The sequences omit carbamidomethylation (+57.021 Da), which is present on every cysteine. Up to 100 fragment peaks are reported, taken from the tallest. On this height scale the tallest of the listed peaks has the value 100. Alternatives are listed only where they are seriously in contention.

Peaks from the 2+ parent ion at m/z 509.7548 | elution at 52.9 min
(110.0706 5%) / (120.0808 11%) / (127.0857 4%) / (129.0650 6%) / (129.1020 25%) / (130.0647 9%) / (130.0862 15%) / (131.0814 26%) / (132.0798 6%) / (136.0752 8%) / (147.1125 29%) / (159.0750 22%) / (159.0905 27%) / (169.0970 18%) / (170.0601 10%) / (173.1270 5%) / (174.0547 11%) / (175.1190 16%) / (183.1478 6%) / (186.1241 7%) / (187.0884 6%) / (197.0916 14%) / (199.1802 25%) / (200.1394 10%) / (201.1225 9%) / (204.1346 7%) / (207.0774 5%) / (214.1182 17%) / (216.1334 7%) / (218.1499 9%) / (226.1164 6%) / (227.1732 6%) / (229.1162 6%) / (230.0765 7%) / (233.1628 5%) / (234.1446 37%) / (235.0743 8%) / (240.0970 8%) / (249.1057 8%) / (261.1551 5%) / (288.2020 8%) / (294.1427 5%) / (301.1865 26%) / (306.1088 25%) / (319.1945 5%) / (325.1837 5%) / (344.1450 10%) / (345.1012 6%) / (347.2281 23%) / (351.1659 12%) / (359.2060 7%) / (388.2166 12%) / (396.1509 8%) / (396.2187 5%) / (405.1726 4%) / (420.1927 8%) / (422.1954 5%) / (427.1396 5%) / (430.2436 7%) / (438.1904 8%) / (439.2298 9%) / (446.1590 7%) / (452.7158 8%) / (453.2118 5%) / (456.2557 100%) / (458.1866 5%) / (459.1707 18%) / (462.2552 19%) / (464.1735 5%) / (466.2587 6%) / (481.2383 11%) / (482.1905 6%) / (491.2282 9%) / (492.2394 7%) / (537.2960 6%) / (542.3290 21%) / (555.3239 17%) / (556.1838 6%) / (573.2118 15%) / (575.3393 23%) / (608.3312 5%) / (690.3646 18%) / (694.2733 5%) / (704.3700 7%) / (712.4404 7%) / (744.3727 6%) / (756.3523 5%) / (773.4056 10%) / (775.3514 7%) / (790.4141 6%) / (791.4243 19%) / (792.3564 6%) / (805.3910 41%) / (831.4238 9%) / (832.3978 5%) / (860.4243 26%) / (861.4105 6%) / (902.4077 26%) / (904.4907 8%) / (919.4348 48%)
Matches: {"VNDDLDISK": "high, 99%"}
Chemical formula: C42H71N11O18 | Mass error: -2.8 ppm | Intensity explained: 31% | Measured neutral mass: 1017.495 Da | Order not fixed by the main ion series: none
Marked peaks:
y8	919.43
y7	805.39
y2	234.14
y1	147.11
y8-17	902.41
y1-18	129.10
y5	575.34
y3	347.23
y4	462.26
int. DDLD	459.17
y6	690.36
b2	214.12
y1-17	130.09
b2-17	197.09
int. DDL	344.15
a2	186.12
y2-18	216.13
int. NDD	345.10
int. NDDL	458.19

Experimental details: The protease used was trypsin. Fragmentation by HCD.